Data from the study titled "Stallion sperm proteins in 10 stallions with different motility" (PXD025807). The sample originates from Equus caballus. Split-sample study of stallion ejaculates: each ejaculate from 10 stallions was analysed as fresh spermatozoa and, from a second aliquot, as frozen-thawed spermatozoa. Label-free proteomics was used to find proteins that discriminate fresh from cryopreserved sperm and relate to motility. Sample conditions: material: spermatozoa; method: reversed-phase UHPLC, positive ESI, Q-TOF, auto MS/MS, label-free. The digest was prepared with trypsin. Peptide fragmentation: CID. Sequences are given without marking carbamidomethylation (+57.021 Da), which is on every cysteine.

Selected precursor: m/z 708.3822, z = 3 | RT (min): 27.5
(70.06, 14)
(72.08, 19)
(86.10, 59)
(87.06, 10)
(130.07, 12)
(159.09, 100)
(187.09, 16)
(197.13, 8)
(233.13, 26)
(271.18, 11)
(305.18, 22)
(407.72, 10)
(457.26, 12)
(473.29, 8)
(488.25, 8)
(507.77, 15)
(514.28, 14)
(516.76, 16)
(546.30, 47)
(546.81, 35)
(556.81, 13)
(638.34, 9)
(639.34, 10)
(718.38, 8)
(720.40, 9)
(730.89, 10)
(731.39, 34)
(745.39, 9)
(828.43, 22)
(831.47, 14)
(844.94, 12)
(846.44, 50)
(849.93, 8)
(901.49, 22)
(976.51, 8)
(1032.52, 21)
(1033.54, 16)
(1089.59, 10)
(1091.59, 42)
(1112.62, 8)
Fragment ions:
y3 +ASK: 305.18
y6 +NWI: 718.38
y7 +L: 831.47
y9 +PY: 1091.59
y9^2: 546.30
y10^2 +W: 639.34
b7: 745.39
b8 +T: 846.44
b9 +W: 1032.52
b9^2: 516.76
y7-17^2: 407.72
y8-18: 976.51
b8-18: 828.43
b9-18^2: 507.77
PYLN internal: 488.25
Imm-P: 70.06
Imm-V: 72.08
Imm-L/I: 86.10
Imm-N: 87.06
Imm-W: 159.09
Candidate: RPGVYTATWPYLNWIASK 0.90
Calculated monoisotopic mass: 2122.1000 Da
Precursor mass error: +11.7 ppm
Explained intensity: 63%
Bond coverage: 6 of 17
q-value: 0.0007
From protein: Acrosin (ACR, F6ZRT9)
Position in protein: 272-289
Measured neutral mass: 2122.125 Da
Order not shown by the fragments: R1-A7, P10-Y11, N13-I15, A16-K18